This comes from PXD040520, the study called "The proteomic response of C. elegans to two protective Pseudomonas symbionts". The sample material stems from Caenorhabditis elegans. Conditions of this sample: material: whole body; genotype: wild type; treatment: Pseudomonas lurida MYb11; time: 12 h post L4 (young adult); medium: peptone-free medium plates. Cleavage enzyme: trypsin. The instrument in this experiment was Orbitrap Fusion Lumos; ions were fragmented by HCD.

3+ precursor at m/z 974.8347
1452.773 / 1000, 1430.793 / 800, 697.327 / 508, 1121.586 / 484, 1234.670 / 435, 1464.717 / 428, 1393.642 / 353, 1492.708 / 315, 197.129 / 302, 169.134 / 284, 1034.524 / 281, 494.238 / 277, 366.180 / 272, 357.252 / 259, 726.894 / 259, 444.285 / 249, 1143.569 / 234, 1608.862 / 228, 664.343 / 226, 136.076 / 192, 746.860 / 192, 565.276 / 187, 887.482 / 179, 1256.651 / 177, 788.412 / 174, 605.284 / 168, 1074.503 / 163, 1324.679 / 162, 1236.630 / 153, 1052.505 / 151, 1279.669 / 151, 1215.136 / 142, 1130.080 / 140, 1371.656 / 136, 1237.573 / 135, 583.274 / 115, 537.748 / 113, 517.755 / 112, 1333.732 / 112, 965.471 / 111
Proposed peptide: no confident match
Neutral mass: 2921.482 Da